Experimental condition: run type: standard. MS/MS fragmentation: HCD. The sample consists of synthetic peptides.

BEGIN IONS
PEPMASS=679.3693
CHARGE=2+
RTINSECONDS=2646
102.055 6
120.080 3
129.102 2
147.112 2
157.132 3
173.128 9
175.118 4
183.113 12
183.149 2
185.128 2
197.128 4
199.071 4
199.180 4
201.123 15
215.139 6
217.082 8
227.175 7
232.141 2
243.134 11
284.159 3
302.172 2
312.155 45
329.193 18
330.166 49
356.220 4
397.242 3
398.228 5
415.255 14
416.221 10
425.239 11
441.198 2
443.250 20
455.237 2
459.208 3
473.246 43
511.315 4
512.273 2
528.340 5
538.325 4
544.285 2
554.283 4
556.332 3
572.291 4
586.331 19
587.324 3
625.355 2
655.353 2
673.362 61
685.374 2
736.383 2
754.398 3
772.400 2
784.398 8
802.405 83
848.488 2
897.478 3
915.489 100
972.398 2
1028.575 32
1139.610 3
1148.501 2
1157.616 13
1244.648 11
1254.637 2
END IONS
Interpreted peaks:
102.06  imm. E
173.13  a2
175.12  y1
183.11  b2-H2O
199.07  int(SE-H2O)
199.18  int(IL-CO)
201.12  b2
215.14  int(EI-CO)
217.08  int(SE)
227.18  int(IL)
232.14  y2
243.13  int(EI)
302.17  a3
312.16  b3-H2O
329.19  y3
330.17  b3
356.22  int(EIL)
415.26  a4
416.22  y4
425.24  b4-H2O
443.25  b4
455.24  y5-H2O
473.25  y5
528.34  a5
538.33  b5-H2O
556.33  b5
586.33  y6
655.35  y7-H2O
673.36  y7
685.37  b6
754.40  b7-H2O
784.40  y8-H2O
802.41  y8
897.48  y9-H2O
915.49  y9
1028.58  y10
1139.61  y11-H2O
1157.62  y11
1244.65  y12
Peptide: LSEILESLGSPGR
ID confidence: high, 99%
Modifications: none; Elemental formula: C58H100N16O21; Precursor error: -0.6 ppm; Cleavages seen: 12 of 12